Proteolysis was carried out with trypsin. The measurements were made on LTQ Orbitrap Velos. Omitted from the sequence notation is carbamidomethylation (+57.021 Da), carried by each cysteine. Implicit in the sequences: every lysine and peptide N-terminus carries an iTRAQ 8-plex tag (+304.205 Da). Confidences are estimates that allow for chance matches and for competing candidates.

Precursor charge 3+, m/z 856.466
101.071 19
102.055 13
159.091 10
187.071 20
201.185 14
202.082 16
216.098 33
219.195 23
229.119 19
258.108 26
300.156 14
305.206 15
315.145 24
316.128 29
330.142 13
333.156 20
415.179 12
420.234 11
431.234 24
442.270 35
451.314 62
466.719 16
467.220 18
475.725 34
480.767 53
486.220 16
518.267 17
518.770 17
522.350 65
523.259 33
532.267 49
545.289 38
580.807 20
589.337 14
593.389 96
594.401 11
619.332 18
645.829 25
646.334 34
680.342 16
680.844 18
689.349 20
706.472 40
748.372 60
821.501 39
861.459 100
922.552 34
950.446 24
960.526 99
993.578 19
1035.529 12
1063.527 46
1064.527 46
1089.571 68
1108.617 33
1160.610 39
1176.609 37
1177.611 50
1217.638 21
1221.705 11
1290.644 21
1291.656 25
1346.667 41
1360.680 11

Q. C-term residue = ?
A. Lysine, written K.

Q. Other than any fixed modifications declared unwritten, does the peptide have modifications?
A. None.

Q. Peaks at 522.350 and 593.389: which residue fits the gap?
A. Gap 71.039: alanine (A), residue mass 71.037.

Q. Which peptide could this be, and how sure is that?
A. DQAELVEAGELDATDIAAK - 0.99

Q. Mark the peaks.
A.
mz,ion
101.071,Imm-Q
102.055,Imm-E
187.071,GE internal
229.119,VE internal
258.108,EAG internal
300.156,VEA internal
415.179,GELD internal
420.234,b1
451.314,y1
522.350,y2
593.389,y3
619.332,b3
706.472,y4
748.372,b4
821.501,y5
861.459,b5
922.552,y6
960.526,b6
993.578,y7
1089.571,b7
1108.617,y8
1160.610,b8
1217.638,b9
1221.705,y9
1346.667,b10

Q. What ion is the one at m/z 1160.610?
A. The ion at m/z 1160.610 is b8, corresponding to the first 8 residues (DQAELVEA), charge 1+.

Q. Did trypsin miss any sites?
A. Missed cleavages: none.

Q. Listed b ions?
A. b1, b3, b4, b5, b6, b7, b8, b9 and b10.

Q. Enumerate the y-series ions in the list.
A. y1, y2, y3, y4, y5, y6, y7, y8 and y9.